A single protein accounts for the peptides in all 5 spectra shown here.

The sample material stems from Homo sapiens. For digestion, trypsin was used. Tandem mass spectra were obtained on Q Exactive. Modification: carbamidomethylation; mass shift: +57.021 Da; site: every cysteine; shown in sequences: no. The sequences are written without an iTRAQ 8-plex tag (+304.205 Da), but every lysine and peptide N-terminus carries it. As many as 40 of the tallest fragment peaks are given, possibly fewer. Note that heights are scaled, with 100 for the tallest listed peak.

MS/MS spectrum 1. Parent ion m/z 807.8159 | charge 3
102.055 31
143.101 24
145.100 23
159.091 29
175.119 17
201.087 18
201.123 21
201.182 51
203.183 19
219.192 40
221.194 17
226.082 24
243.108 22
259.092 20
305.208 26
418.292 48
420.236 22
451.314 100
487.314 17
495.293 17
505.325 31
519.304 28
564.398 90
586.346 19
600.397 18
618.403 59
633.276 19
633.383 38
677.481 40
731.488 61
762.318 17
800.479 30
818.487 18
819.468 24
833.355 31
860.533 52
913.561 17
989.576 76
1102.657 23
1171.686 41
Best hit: LSLLEELSLAENQLLK (99%)
What each peak is: 451.314 y1, 564.398 y2, 677.481 y3, 418.292 b1, 505.325 b2, 618.403 b3, 731.488 b4, 860.533 b5, 989.576 b6, 1102.657 b7, 487.314 b2-H2O, 600.397 b3-H2O, 1171.686 b8-H2O, 201.087 internal AE, 201.123 internal SL, 243.108 internal NQ, 259.092 internal EE, 102.055 immonium E, 305.208 cleaved tag

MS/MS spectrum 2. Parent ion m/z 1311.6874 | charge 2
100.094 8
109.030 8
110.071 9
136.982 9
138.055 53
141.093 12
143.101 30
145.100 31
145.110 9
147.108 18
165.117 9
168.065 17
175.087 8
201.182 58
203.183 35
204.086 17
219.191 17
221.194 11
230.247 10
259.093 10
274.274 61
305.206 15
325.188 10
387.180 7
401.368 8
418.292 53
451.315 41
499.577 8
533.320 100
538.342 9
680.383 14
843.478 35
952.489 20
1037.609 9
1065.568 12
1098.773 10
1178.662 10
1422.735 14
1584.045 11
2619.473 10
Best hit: LDFTGNLIEDIEDGTFSK (99%)
What each peak is: 451.315 y1, 538.342 y2, 843.478 y5, 418.292 b1, 533.320 b2, 680.383 b3, 952.489 b6, 1065.568 b7, 1178.662 b8, 1422.735 b10

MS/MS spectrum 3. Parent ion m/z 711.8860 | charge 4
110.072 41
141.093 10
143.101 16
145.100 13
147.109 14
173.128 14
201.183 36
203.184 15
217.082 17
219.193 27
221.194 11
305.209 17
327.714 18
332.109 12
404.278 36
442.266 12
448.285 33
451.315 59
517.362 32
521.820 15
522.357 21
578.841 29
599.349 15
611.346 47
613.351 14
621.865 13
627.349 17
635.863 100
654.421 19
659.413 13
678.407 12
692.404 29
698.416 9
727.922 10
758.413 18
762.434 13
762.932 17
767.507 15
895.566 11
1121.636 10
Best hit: VIHLQFNNIASITDDTFCK (99%)
What each peak is: 451.315 y1, 611.346 y2, 758.413 y3, 404.278 b1, 517.362 b2, 654.421 b3, 327.714 b3++, 767.507 b4, 895.566 b5, 448.285 b5++, 521.820 b6++, 578.841 b7++, 635.863 b8++, 692.404 b9++, 727.922 b10++, 627.349 b8-NH3++, 762.434 b11-H2O++, 762.932 b11-NH3++, 217.082 internal TD, 332.109 internal TDD, 110.072 immonium H, 305.209 cleaved tag

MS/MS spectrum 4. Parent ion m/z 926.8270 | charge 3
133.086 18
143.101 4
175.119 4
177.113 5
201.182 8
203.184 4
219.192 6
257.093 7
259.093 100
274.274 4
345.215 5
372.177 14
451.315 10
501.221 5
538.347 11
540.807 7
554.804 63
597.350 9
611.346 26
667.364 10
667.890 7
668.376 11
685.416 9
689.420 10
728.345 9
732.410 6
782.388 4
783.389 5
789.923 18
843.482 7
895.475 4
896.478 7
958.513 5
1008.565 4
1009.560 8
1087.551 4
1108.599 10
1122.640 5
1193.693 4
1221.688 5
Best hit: RLDFTGNLIEDIEDGTFSK (99%)
What each peak is: 451.315 y1, 538.347 y2, 685.416 y3, 843.482 y5, 958.513 y6, 1087.551 y7, 689.420 b3, 345.215 b3++, 1108.599 b7, 554.804 b7++, 1221.688 b8, 611.346 b8++, 667.890 b9++, 732.410 b10++, 789.923 b11++, 1193.693 a8

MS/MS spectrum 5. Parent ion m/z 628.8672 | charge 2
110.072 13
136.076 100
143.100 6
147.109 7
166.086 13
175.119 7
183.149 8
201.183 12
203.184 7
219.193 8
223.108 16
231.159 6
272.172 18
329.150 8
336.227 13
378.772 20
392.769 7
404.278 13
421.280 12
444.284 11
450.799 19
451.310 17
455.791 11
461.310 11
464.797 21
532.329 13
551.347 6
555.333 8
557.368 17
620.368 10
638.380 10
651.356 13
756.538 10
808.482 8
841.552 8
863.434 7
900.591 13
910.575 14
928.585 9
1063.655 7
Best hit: RLPIGSYF (98%)
What each peak is: 166.086 y1, 329.150 y2, 461.310 b1, 392.769 b4++, 841.552 b5, 421.280 b5++, 928.585 b6, 464.797 b6++, 557.368 b2-NH3, 910.575 b6-H2O, 455.791 b6-H2O++, 900.591 a6, 136.076 immonium Y
Further peaks fit a co-eluting peptide: VFSVAITPDHLEPR/3 at m/z 629.02, with 175.119 y1, 272.172 y2, 551.347 b2, 638.380 b3, 651.356 y5, 808.482 b5, 863.434 y7

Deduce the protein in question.
Mimecan (OGN, P20774).

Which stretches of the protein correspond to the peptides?
RLDFTGNLIEDIEDGTFSK (147-165), LDFTGNLIEDIEDGTFSK (148-165), LSLLEELSLAENQLLK (166-181), VIHLQFNNIASITDDTFCK (238-256), RLPIGSYF (291-298).

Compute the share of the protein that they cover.
62 of the 298 residues, or 21%.